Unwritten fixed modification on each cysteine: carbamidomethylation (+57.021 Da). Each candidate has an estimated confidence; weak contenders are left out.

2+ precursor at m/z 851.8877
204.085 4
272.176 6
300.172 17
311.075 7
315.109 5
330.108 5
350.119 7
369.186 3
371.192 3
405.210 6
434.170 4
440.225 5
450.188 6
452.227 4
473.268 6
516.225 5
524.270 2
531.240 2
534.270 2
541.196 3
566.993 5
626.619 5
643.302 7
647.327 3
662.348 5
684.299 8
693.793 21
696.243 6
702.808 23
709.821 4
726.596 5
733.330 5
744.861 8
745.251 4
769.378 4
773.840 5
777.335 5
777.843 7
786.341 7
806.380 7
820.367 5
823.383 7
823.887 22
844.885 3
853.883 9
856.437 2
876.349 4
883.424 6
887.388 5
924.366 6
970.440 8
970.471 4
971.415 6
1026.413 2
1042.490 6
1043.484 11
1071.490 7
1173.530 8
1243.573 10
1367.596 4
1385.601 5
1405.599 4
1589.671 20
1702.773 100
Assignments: 769.378 = y6, 883.424 = y7, 970.440 = y8, 1071.490 = y9, 1243.573 = y11, 1589.671 = y13, 300.172 = b2, 531.240 = b4, 733.330 = b6, 820.367 = b7, 473.268 = y4-18, 1385.601 = y12-18, 693.793 = y12-17^2+, 786.341 = y13-18^2+, 272.176 = a2, 1702.773 = p, 434.170 = int(CATT)
ID: LWCATTSNYDTDKK (high)
Elemental formula: C73H111N19O26S; Theoretical neutral mass: 1701.7668 Da; Precursor mass error: -3.5 ppm; Intensity explained: 46%; Observed mass: 1701.761 Da

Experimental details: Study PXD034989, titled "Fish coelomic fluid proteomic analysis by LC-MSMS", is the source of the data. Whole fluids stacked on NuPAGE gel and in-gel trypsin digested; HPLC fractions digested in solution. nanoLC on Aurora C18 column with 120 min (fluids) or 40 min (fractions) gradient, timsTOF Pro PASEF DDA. Enzyme: trypsin. The measurements were made on timsTOF Pro.